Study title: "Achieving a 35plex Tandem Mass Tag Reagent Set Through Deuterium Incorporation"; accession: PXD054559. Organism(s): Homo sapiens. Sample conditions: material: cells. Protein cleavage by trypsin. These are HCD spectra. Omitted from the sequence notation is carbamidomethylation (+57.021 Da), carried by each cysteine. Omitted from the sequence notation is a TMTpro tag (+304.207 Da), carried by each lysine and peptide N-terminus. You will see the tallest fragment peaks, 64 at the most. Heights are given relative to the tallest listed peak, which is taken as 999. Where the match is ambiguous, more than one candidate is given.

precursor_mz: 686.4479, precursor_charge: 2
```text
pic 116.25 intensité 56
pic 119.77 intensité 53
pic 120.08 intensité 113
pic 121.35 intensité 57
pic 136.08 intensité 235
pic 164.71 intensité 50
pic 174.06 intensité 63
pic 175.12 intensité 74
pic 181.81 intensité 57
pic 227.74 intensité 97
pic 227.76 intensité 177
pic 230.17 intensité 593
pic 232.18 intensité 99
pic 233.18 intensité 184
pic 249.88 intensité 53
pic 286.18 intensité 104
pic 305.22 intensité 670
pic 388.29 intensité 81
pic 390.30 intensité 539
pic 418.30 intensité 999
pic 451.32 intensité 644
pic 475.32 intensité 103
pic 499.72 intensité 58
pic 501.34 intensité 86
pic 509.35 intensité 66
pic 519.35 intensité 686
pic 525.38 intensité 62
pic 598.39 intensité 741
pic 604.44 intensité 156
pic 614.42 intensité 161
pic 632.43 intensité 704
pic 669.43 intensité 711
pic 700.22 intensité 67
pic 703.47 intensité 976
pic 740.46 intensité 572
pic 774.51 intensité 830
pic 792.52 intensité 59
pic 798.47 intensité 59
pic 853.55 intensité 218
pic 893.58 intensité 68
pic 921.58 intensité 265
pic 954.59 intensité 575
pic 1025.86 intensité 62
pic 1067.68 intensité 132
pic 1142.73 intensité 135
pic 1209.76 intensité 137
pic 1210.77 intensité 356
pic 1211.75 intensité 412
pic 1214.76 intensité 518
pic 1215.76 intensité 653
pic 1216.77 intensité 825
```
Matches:
1. ITLAAFK (99%)
Mods: only the fixed ones
Calculated mass: 1370.8783 Da
Precursor mass error: +2.2 ppm
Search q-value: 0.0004
Neutral mass: 1370.881 Da
Order not shown by the fragments: none
Assigned peaks:
- 418.30: b1
- 703.47: b4
- 774.51: b5
- 598.39: y2
- 669.43: y3
- 632.43: b3
- 519.35: b2
- 305.22: intact tag
- 451.32: y1
- 954.59: y6
- 740.46: y4
- 390.30: a1
- 921.58: b6
- 853.55: y5
- 614.42: b3-H2O
- 604.44: a3
- 120.08: imm. F
- 286.18: TLA internal
- 501.34: b2-H2O
- 893.58: a6